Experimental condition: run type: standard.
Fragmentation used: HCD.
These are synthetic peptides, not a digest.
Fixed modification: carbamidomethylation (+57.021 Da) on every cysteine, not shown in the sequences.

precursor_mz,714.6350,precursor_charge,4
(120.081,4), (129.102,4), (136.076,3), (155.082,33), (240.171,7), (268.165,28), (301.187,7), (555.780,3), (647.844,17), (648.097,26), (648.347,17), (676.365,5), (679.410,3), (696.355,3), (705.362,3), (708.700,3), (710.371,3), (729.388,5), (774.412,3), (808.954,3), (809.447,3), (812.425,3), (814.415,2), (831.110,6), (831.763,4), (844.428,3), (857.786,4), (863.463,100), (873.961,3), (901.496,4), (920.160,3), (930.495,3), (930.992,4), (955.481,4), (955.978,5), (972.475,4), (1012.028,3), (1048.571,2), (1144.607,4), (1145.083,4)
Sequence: PGIPGLQGLLGPKGIQGYHGADGISGNPGK, probability 90%
Modified residues: none; Molecular formula: C127H203N37O38; Mass error: +0.7 ppm; Intensity explained: 81%; Neutral mass: 2854.511 Da; Residues whose order the peaks leave open: G5-L6, Q7-L9, G11-H19, G20-A21, G23-N27, P28-K30
Fragment assignments: 301.187 [y_3 +PGK], 729.388 [y_8], 844.428 [y_9 +D], 972.475 [y_11 +GA], 955.481 [y_20^2+], 1012.028 [y_21^2+ +L], 774.412 [y_24^3+ +QGL], 831.110 [y_26^3+ +GL], 863.463 [y_27^3+ +P], 647.844 [y_27^4+], 920.160 [y_29^3+ +GI], 155.082 [b_2 +PG], 268.165 [b_3 +I], 129.102 [y_1-H2O], 240.171 [a_3], 710.371 [precursor-NH3^4+], 136.076 [imm. Y], 648.097 [y_27^4+ 13C], 648.347 [y_27^4+ 13C2], 955.978 [y_20^2+ 13C]